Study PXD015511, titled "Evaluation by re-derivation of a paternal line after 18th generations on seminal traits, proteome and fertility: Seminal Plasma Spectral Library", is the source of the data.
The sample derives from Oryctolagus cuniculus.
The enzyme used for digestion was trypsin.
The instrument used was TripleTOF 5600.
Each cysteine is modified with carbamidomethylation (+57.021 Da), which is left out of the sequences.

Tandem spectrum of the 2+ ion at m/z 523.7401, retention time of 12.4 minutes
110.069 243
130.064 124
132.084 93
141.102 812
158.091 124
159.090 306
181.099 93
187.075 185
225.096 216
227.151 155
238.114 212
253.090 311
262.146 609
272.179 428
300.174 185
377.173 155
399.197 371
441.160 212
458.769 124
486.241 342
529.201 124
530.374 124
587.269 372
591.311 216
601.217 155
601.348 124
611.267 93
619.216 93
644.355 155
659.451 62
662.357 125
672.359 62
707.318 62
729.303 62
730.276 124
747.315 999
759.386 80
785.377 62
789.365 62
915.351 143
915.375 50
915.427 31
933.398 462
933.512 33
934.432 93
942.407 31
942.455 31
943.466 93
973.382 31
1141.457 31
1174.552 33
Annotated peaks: 262.146 y2; 399.197 y3; 486.241 y4; 587.269 y5; 747.315 y6; 933.398 y7; 300.174 b2; 729.303 y6-H2O; 730.276 y6-NH3; 915.375 y7-H2O; 272.179 a2; 110.069 imm H; 159.090 imm W
First choice: LWCTSHDK - 90%
Precursor error: +0.5 ppm | Explained intensity: 48% | Bonds covered: 6 of 7 | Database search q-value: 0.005 | Species: Oryctolagus cuniculus | Observed mass: 1045.466 Da | Residues the ladder does not order: D7-K8